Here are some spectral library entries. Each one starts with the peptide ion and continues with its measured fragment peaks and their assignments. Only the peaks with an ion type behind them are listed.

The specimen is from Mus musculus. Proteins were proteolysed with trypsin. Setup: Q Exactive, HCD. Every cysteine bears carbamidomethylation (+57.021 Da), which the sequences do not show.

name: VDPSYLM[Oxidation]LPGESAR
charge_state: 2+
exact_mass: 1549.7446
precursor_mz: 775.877
MZ: [136.075, 157.096, 175.118, 185.092, 187.108, 215.102, 261.125, 330.143, 333.188, 348.154, 381.177, 399.191, 519.255, 534.256, 562.246, 608.273, 616.303, 636.832, 659.818, 668.828, 675.329, 721.356, 726.338, 729.387, 812.421, 822.375, 876.421, 925.507, 935.449, 989.506, 1152.573, 1239.609, 1336.665]
abundance: [0.070, 0.039, 0.074, 0.120, 0.023, 0.068, 0.024, 0.072, 0.035, 0.101, 0.030, 0.070, 0.028, 0.038, 0.023, 0.027, 0.664, 0.119, 0.068, 1.000, 0.032, 0.102, 0.039, 0.228, 0.040, 0.037, 0.318, 0.040, 0.071, 0.281, 0.119, 0.044, 0.064]
assignment: ["imm. Y", "int PS-CO", "y1", "int PS", "a2", "b2", "int LM[Oxidation]", "int PSY-H2O", "y3", "int PSY", "b4-H2O", "b4", "y5", "a5", "b5", "int PSYLM[Oxidation]", "y6", "y12-CH4SO 2+", "y12-H2O 2+", "y12 2+", "b6", "int PSYLM[Oxidation]L", "y13 2+", "y7", "y8-CH4SO", "b7", "y8", "y9-CH4SO", "b8", "y9", "y10", "y11", "y12"]
Posterior probability: 99%